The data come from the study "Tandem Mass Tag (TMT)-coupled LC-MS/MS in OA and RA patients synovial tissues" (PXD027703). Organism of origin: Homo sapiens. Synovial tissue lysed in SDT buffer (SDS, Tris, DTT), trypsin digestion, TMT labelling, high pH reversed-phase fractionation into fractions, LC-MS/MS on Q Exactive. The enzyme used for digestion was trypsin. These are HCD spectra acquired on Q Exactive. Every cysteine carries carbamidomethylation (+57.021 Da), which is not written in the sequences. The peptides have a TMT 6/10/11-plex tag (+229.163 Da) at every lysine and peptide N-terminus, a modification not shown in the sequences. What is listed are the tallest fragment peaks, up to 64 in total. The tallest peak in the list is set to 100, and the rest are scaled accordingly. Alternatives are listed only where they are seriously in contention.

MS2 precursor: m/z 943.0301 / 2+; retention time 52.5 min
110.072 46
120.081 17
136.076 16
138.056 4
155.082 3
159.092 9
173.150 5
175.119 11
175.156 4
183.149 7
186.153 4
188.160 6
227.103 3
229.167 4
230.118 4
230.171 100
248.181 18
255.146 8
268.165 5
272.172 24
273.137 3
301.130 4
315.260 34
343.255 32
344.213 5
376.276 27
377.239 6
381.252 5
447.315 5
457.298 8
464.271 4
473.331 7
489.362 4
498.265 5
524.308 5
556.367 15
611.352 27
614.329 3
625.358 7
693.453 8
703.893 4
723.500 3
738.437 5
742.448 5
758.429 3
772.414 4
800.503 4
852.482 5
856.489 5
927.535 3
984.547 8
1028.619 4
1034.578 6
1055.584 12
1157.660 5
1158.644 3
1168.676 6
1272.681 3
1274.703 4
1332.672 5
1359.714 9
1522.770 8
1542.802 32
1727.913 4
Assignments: 175.119 (y1 +R) | 272.172 (y2 +P) | 498.265 (y4 +PE) | 611.352 (y5 +L) | 1332.672 (y11) | 1542.802 (y13 +PI) | 343.255 (b1 +I) | 723.500 (b5) | 1274.703 (b9) | 255.146 (y2-NH3) | 315.260 (a1) | 268.165 (int. PIG) | 381.252 (int. PIGL) | 136.076 (imm. Y) | 230.171 (intact tag)
Candidates:
- IPIGLLYCDLPEPR (prob. 0.99)
PTMs: only the fixed ones
Molecular formula: C84[13C]4H142N19[15N]O23S
Calculated monoisotopic mass: 1884.0382 Da
Precursor error: +4.0 ppm
Explained intensity: 47%
Backbone bonds with an ion: 7 of 13
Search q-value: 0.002
Protein match: Serotransferrin (TF, P02787)
Location: 149-162
Observed mass: 1884.046 Da
Termini: one end was not made by the enzyme
Residues whose order the peaks leave open: P2-I3, G4-L5, L6-D9, P11-E12